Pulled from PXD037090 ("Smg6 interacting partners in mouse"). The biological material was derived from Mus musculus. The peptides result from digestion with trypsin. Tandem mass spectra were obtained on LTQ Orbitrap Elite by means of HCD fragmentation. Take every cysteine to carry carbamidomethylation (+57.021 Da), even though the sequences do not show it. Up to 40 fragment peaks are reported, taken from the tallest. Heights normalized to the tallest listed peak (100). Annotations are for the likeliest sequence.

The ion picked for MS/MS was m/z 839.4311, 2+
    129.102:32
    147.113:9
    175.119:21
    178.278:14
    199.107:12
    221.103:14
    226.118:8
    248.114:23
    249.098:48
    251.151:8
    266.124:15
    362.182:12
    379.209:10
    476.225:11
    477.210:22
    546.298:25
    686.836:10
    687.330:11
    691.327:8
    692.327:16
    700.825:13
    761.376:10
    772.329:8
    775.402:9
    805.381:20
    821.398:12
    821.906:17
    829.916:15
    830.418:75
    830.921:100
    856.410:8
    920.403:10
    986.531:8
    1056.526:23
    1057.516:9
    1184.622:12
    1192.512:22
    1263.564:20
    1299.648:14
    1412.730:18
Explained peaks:
mz,ion
147.113,y1
856.410,y7
1056.526,y9
1184.622,y10
1299.648,y11
1412.730,y12
775.402,y13(2+)
266.124,b2
379.209,b3
129.102,y1-H2O
248.114,b2-H2O
249.098,b2-NH3
362.182,b3-NH3
476.225,b4-H2O
477.210,b4-NH3
692.327,b6-NH3
700.825,b12-H2O(2+)
830.418,prec-H2O(2+)
830.921,prec-NH3(2+)
251.151,HL internal
Rank 1: QHLDKSLEENSHLK (0.99)
PTMs: none | Formula: C71H116N22O25 | Calculated monoisotopic mass: 1676.8482 Da | Error: -0.3 ppm | Observed mass: 1676.848 Da | Stretches of unproven order: S6-L7, E8-L13